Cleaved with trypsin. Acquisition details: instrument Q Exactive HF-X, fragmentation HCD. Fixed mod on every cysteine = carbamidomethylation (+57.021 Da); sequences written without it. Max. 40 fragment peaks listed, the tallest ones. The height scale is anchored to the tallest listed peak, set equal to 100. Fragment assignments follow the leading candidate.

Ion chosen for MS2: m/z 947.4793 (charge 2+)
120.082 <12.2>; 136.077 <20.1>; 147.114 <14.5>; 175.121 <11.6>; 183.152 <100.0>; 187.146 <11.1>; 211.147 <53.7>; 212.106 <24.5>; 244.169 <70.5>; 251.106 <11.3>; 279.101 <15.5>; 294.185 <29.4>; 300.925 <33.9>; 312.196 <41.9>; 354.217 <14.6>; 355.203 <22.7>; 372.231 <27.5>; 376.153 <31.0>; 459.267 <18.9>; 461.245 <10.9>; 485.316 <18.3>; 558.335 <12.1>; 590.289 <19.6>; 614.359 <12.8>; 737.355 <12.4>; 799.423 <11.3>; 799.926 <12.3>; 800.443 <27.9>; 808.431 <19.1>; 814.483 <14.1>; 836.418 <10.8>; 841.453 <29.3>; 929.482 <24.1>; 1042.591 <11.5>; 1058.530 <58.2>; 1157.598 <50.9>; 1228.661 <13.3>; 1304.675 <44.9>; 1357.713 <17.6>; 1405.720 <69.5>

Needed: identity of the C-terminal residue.
Lysine [K].

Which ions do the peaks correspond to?
* 120.08 = immonium F
* 136.08 = immonium Y
* 147.11 = y1
* 183.15 = int PI-CO
* 211.15 = int PI
* 244.17 = y2
* 251.11 = a2
* 279.10 = b2
* 294.19 = int PIT-H2O
* 312.20 = int PIT
* 354.22 = y3-H2O
* 355.20 = y3-NH3
* 372.23 = y3
* 376.15 = b3
* 459.27 = int PITF
* 485.32 = y4
* 558.34 = int PITFV
* 590.29 = b5
* 614.36 = y5
* 737.36 = b6
* 799.42 = y13-H2O²⁺
* 799.93 = y13-NH3²⁺
* 800.44 = y6
* 808.43 = y13²⁺
* 929.48 = y7
* 1058.53 = y8
* 1157.60 = y9
* 1304.68 = y10
* 1405.72 = y11

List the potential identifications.
YDPITFVEEWEIQPK
Match confidence: almost certain, 99%
Other possibilities: nothing close

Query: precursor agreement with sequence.
With a calculated m/z of 947.4671, the error comes to +12.9 ppm.

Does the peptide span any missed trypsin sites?
None were missed.

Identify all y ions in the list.
y1, y2, y3, y4, y5, y6, y7, y8, y9, y10, y11 and y13.

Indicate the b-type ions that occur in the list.
b2, b3, b5 and b6.